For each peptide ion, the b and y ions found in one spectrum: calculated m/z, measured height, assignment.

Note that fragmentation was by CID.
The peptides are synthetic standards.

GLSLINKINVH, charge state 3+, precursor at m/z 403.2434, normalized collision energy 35
128.076(0.01) y2^2;156.077(0.01) y1;171.113(0.07) b2;185.098(0.01) y3^2;241.640(0.01) y4^2;255.145(0.01) y2;258.145(0.01) b3;305.687(0.01) y5^2
362.709(0.04) y6^2;363.729(0.01) b7^2;369.188(0.03) y3;371.229(0.01) b4;419.251(0.19) y7^2;420.271(0.02) b8^2;475.793(0.08) y8^2;477.293(0.01) b9^2
482.272(0.02) y4;484.313(0.01) b5;519.309(1.00) y9^2;526.827(0.01) b10^2;575.851(0.01) y10^2;598.356(0.01) b6;610.367(0.01) y5;724.410(0.01) y6
726.451(0.01) b7;837.494(0.01) y7;839.535(0.01) b8;950.578(0.01) y8

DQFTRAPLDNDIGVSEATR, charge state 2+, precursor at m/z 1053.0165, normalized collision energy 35
347.204(0.03) y3;391.161(0.01) b3;474.243(0.01) y9^2;476.246(0.01) y4;492.209(0.01) b4;522.759(0.01) b9^2;563.278(0.02) y5;588.778(0.01) y11^2
637.294(0.01) b11^2;645.320(0.01) y12^2;648.310(0.05) b5;662.347(0.01) y6;693.836(0.01) b12^2;693.847(0.01) y13^2;719.347(0.09) b6;719.368(0.09) y7
722.347(0.01) b13^2;729.365(0.01) y14^2;771.881(0.01) b14^2;807.416(0.01) y15^2;815.397(0.01) b15^2;816.400(0.01) b7;832.452(0.82) y8;857.940(0.02) y16^2
879.918(0.01) b16^2;915.437(0.01) b17^2;929.484(0.24) b8;931.474(0.04) y17^2;947.479(0.04) y9;965.961(0.02) b18^2;995.503(1.00) y18^2;1044.511(0.79) b9
1061.522(0.63) y10;1158.554(0.12) b10;1176.549(0.06) y11;1273.581(0.55) b11;1289.633(0.01) y12;1386.665(0.25) b12;1386.686(0.25) y13;1443.686(0.02) b13
1457.723(0.11) y14;1542.755(0.04) b14;1613.824(0.01) y15;1629.787(0.01) b15;1714.872(0.01) y16;1758.829(0.05) b16;1829.866(0.01) b17;1861.940(0.01) y17
1930.914(0.02) b18

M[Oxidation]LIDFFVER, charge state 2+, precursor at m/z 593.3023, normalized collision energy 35
175.119(0.02) y1;261.127(0.22) b2;304.162(0.08) y2;349.187(0.03) y5^2;374.211(0.47) b3;403.230(0.16) y3;463.243(0.09) y7^2;489.238(0.22) b4
519.785(0.14) y8^2;550.298(0.34) y4;636.306(0.11) b5;697.367(0.25) y5;783.375(0.16) b6;812.394(1.00) y6;882.443(0.07) b7;925.478(0.68) y7
1011.486(0.04) b8;1038.562(0.14) y8

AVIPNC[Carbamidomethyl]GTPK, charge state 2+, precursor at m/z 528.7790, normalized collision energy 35
171.113(0.08) b2;244.166(0.03) y2;281.636(0.01) y5^2;284.197(0.23) b3;338.658(0.01) y6^2;345.213(0.01) y3;381.250(0.01) b4;387.184(0.44) y7^2
402.235(0.01) y4;443.726(0.58) y8^2;493.260(0.01) y9^2;495.293(0.01) b5;562.265(0.01) y5;655.323(0.01) b6;676.308(0.01) y6;712.345(0.01) b7
773.361(1.00) y7;813.392(0.04) b8;886.445(0.10) y8;910.445(0.04) b9;985.514(0.01) y9

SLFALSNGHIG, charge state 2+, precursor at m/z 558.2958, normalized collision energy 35
189.123(0.02) y2;201.123(0.06) b2;249.127(0.01) y5^2;326.182(0.02) y3;348.192(0.11) b3;349.185(0.08) y7^2;383.204(0.10) y4;419.229(0.15) b4
458.238(0.35) y9^2;464.238(0.10) b9^2;497.247(0.16) y5;520.780(1.00) b10^2;532.313(0.33) b5;584.279(0.44) y6;619.345(0.07) b6;697.363(0.23) y7
733.388(0.04) b7;768.400(0.25) y8;790.409(0.02) b8;915.468(0.23) y9;927.468(0.05) b9;1028.552(0.01) y10

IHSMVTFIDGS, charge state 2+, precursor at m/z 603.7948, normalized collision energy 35
251.150(0.06) b2;278.098(0.15) y3;335.173(0.01) b6^2;338.182(0.02) b3;391.182(0.14) y4;408.707(0.07) b7^2;465.249(0.26) b8^2;469.223(0.04) b4
522.763(0.30) b9^2;538.251(0.33) y5;547.253(0.08) y10^2;551.273(0.44) b10^2;568.291(0.49) b5;639.298(0.36) y6;669.339(0.31) b6;738.367(0.03) y7
816.407(0.61) b7;869.407(0.01) y8;929.491(1.00) b8;956.439(0.02) y9;1044.518(0.33) b9;1093.498(0.01) y10;1101.540(0.04) b10

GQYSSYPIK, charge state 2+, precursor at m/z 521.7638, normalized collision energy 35
147.113(0.01) y1;186.087(0.23) b2;260.197(0.01) y2;304.176(0.04) y5^2;347.692(0.01) y6^2;349.151(0.17) b3;357.250(0.19) y3;429.224(0.03) y7^2
436.183(0.05) b4;493.253(0.02) y8^2;520.313(0.01) y4;523.215(0.01) b5;607.345(0.11) y5;686.278(0.10) b6;694.377(0.46) y6;783.331(0.01) b7
857.440(1.00) y7;896.415(0.08) b8;985.499(0.01) y8

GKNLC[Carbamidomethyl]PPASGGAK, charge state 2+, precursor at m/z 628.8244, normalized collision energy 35
186.124(0.02) b2;218.150(0.01) y2;275.171(0.01) y3;294.161(0.01) y7^2;300.167(0.03) b3;332.193(0.01) y4;342.687(0.01) y8^2;384.197(0.02) b7^2
413.251(0.07) b4;419.225(0.02) y5;422.703(0.03) y9^2;479.245(0.01) y10^2;490.262(0.01) y6;520.253(0.01) b11^2;536.266(0.01) y11^2;573.281(0.32) b5
587.315(0.04) y7;600.314(0.01) y12^2;670.334(0.01) b6;684.367(1.00) y8;767.387(0.01) b7;838.424(0.02) b8;844.398(0.39) y9;925.456(0.02) b9
957.482(0.14) y10;982.477(0.01) b10;1039.499(0.01) b11;1071.525(0.17) y11;1110.536(0.02) b12

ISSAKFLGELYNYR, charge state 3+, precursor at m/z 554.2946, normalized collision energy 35
175.119(0.01) y1;201.123(0.08) b2;244.147(0.01) b5^2;288.155(0.01) b3;308.148(0.05) y4^2;338.182(0.03) y2;359.193(0.01) b4;364.690(0.10) y5^2
374.224(0.02) b7^2;402.734(0.01) b8^2;429.211(0.01) y6^2;452.225(0.16) y3;457.722(0.02) y7^2;467.256(0.07) b9^2;487.287(0.02) b5;523.798(0.12) b10^2
587.798(0.01) y9^2;605.329(0.05) b11^2;615.289(0.36) y4;634.356(0.01) b6;651.846(0.03) y10^2;662.351(0.02) b12^2;687.364(0.05) y11^2;728.373(0.08) y5
730.880(1.00) y12^2;743.882(0.01) b13^2;747.440(0.04) b7;774.396(0.47) y13^2;804.461(0.02) b8;857.415(0.01) y6;914.437(0.02) y7;933.504(0.12) b9
1027.521(0.01) y8;1046.588(0.04) b10;1174.589(0.01) y9;1209.651(0.01) b11;1373.721(0.01) y11

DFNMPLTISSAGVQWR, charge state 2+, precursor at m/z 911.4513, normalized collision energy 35
263.103(0.01) b2;361.198(0.09) y2;377.146(0.20) b3;489.257(0.32) y3;502.270(0.01) y9^2;508.186(0.15) b4;588.325(0.11) y4;605.239(0.02) b5
609.336(0.01) y11^2;645.347(0.43) y5;657.862(0.16) y12^2;716.384(0.21) y6;718.323(0.06) b6;723.382(0.16) y13^2;780.404(0.10) y14^2;803.416(0.30) y7
819.371(0.08) b7;853.938(0.03) y15^2;890.448(1.00) y8;932.455(0.20) b8;1003.532(0.27) y9;1019.487(0.09) b9;1104.580(0.24) y10;1106.519(0.05) b10
1177.556(0.11) b11;1217.664(0.07) y11;1234.577(0.05) b12;1314.716(0.99) y12;1333.646(0.18) b13;1445.757(0.05) y13;1461.704(0.06) b14;1559.800(0.01) y14
1647.784(0.04) b15

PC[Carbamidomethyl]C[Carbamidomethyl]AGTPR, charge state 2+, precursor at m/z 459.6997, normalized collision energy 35
175.119(0.14) y1;258.091(0.52) b2;272.172(0.26) y2;331.158(0.13) y6^2;373.219(0.16) y3;411.173(0.47) y7^2;418.121(0.32) b3;430.241(0.35) y4
489.158(0.18) b4;501.278(0.34) y5;647.228(0.04) b6;661.309(1.00) y6;744.280(0.11) b7;821.339(0.20) y7